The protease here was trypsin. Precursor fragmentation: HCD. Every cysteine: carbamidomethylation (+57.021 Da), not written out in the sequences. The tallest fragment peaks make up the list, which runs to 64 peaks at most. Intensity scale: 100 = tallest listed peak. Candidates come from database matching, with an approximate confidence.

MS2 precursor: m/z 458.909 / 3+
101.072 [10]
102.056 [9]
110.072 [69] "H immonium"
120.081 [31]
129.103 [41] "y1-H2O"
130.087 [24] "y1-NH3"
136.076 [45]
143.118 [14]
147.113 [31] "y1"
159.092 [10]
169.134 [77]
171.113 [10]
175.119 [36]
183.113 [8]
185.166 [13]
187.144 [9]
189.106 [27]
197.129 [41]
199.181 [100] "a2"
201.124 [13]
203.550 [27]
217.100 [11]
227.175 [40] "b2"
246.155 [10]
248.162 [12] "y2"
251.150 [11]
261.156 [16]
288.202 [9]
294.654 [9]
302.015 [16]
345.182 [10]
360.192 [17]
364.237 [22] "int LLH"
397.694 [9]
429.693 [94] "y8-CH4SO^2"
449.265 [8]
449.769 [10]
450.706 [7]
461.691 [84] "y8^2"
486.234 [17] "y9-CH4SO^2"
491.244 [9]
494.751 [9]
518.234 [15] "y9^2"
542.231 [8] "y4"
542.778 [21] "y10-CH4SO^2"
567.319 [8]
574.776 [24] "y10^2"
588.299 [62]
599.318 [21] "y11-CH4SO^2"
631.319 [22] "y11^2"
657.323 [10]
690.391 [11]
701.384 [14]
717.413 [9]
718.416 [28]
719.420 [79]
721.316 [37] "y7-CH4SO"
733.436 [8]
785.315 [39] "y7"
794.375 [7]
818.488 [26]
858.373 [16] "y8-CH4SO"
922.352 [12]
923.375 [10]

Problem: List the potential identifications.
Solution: LLLLHGADM(ox)M(ox)TK (very high, 99%)

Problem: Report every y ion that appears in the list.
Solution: y1, y2, y4, y7, y8, y9, y10 and y11.

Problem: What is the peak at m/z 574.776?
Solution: m/z 574.776 is assigned as y10^2, that is, the last 10 residues (LLHGADMMTK), charge 2+.

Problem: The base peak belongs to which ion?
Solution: m/z 199.181 is due to a2, that is, the first 2 residues (LL), charge 1+, minus CO.

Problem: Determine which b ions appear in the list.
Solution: b2.